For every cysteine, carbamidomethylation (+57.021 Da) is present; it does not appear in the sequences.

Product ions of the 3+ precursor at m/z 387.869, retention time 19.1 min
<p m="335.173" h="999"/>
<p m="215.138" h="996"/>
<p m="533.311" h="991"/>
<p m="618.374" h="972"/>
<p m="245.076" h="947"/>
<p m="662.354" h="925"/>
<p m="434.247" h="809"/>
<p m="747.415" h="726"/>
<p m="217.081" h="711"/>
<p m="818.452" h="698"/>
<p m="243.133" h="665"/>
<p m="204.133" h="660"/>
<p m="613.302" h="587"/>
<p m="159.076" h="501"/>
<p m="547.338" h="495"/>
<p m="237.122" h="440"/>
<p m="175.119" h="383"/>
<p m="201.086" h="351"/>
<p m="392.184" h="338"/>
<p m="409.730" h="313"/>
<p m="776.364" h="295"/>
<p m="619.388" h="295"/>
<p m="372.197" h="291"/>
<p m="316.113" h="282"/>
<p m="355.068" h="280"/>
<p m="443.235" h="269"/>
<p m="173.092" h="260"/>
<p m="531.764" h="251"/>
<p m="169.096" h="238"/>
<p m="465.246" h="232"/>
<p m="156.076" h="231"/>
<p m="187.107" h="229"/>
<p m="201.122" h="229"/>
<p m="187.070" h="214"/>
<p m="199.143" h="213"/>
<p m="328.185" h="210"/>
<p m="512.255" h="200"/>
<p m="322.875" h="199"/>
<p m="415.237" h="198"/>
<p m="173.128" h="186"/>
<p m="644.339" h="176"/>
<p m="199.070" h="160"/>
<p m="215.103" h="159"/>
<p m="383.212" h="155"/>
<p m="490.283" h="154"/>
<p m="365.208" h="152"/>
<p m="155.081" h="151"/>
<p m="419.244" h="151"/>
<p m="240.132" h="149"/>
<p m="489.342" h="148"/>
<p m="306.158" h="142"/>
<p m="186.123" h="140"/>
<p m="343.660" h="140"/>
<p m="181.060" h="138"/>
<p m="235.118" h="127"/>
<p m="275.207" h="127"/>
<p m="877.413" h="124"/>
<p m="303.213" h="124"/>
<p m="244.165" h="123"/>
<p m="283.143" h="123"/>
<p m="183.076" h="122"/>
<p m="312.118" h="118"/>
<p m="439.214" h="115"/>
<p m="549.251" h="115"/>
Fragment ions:
y2 +RK 303.213
y4 +LM 547.338
y5 +A 618.374
y6 +E 747.415
y7 +A 818.452
y7++ 409.730
y9++ +DE 531.764
b2 +VD 215.103
y6-H2O++ 365.208
y8-H2O++ 465.246
a2 187.107
internal DEA 316.113
What it could be:
1. VDEAEALMRK 99%
Modified residues: none
Elemental formula: C48H84N14O17S
Monoisotopic mass: 1160.5860 Da
Explained intensity: 21%
Backbone bonds with an ion: 7 of 9
Precursor neutral mass: 1160.585 Da

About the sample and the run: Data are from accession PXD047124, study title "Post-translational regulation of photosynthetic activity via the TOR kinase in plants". Species of origin: Nicotiana benthamiana. The sample: material: leaf; treatment: AZD-8055 (TOR inhibitor); dose: 10 µM. Proteins were digested with trypsin. The mass spectrometer used was Q Exactive, with HCD as the fragmentation method.